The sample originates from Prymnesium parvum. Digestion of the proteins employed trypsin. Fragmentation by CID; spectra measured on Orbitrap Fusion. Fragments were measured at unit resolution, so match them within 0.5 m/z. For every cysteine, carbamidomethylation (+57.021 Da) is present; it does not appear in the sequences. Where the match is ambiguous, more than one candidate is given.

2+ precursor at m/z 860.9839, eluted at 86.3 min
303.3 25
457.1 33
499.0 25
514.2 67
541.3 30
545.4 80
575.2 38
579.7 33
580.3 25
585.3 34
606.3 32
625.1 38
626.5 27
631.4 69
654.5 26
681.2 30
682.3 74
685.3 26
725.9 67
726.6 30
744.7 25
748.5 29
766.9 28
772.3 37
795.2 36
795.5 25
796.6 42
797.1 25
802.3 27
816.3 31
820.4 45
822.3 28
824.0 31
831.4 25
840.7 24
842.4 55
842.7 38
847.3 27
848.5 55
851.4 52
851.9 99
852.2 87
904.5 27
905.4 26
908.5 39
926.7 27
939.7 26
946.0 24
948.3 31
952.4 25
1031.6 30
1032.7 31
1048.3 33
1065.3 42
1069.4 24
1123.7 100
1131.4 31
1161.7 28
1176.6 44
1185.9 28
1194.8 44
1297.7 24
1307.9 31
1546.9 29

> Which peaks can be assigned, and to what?
y5+ 545.4; b6-H2O+ 580.3; y12++ 654.5; y6+ 682.3; b7+ 685.3; y7+ 795.5; parent-H2O++ 851.9; y8+ 908.5; b9+ 926.7; y10+ 1123.7; b11+ 1176.6; y11+ 1194.8; y12+ 1307.9; b15+ 1546.9

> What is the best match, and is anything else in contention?
1. ATQLLASQILHGEALR (0.99)